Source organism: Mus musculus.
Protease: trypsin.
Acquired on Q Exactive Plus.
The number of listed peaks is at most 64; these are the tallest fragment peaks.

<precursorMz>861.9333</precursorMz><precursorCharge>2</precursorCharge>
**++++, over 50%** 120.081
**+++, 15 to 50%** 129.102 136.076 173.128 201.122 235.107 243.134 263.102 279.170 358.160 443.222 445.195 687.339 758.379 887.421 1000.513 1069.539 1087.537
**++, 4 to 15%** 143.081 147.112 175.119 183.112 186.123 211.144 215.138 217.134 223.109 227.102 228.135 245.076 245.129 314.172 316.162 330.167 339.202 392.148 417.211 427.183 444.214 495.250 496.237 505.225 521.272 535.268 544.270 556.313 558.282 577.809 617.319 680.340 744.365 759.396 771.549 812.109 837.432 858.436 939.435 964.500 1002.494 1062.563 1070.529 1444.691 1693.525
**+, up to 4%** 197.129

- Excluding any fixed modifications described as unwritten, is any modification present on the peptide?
  Nope.

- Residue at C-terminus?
  The residue is leucine or isoleucine (L/I).

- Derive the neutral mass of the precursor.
  It is 1721.852 Da, since (m/z − 1.00728) × 2 gives that value.

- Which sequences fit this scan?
    AAGKDPFAELSLEDFL (confidence 99%)

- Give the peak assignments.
  120.081 (F immonium), 143.081 (b2), 173.128 (internal LS-CO), 183.112 (internal LS-H2O), 186.123 (internal GK), 201.122 (internal LS), 215.138 (internal EL-CO), 217.134 (internal PF-CO), 235.107 (internal DF-CO), 243.134 (internal EL), 245.076 (internal ED), 245.129 (internal PF), 263.102 (internal DF), 279.170 (y2), 314.172 (internal AEL), 316.162 (internal PFA), 330.167 (internal ELS), 358.160 (internal LED), 443.222 (b5), 444.214 (b9^2), 505.225 (y4-H2O), 535.268 (b11-H2O^2), 544.270 (b11^2), 687.339 (b7), 758.379 (b8), 887.421 (b9), 1000.513 (b10), 1087.537 (b11), 1444.691 (b14)

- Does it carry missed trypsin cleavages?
  1 missed: after K4.

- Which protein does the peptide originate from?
  Phosphatidylinositol binding clathrin assembly protein (Picalm, A0A1L1SUR7), residues 389 to 404.

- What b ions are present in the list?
  b2, b5, b7, b8, b9, b10, b11 and b14.

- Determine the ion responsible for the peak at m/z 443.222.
  The peak at m/z 443.222 comes from b5, that is, the first 5 residues (AAGKD), charge 1+.